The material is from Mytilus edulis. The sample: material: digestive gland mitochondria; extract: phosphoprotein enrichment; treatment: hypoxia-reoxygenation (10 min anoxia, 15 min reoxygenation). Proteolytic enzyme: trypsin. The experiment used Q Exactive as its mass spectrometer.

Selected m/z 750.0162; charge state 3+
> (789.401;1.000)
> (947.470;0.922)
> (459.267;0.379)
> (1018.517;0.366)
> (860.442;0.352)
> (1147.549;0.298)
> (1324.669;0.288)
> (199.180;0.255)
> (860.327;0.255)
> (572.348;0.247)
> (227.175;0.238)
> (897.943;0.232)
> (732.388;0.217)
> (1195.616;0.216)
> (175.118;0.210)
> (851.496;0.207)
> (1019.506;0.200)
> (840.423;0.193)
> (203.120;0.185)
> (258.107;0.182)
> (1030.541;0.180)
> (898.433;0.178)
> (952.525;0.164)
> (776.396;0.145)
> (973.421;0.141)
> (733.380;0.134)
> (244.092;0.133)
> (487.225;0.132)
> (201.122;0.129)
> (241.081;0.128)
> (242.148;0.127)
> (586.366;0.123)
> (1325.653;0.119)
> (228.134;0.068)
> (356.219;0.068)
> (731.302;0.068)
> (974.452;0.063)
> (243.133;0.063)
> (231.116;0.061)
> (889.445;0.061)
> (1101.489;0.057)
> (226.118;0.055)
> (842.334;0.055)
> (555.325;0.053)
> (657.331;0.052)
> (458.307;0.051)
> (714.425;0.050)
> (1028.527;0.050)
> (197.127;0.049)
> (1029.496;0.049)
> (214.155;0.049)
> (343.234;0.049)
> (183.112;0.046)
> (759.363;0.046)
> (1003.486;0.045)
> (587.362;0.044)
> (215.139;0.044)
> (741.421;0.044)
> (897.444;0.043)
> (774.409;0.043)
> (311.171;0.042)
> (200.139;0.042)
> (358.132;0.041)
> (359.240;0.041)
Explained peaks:
ion	m/z
y(1)+	175.118
int NI-CO	200.139
a(2)+	203.120
int LQ-CO	214.155
int EL-CO	215.139
int NI	228.134
b(2)+	231.116
int LQ	242.148
int EL	243.133
int QD	244.092
int QE	258.107
y(4)+	459.267
b(5)+	487.225
y(5)-NH3+	555.325
y(5)+	572.348
b(7)+	731.302
y(6)+	732.388
y(14)++	759.363
y(7)+	789.401
b(8)-H2O+	842.334
y(8)+	860.442
y(9)+	947.470
b(9)+	973.421
y(10)+	1018.517
b(10)+	1101.489
y(11)+	1147.549
Proposed sequence: MVGAQDEELQEASAGC[Carbamidomethyl]IGNIR - almost certain, 99%
Modified residues: carbamidomethylation on C16; Molecular formula: C90H150N28O35S2; Calculated monoisotopic mass: 2247.0260 Da; Precursor error: +0.4 ppm; Explained intensity: 56%; Bond coverage: 13 of 20; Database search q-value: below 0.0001; Protein's organism: Mytilus edulis; Precursor neutral mass: 2247.027 Da; Residues the ladder does not order: M1-V2, G3-Q5, D6-E7, E8-L9, G18-I20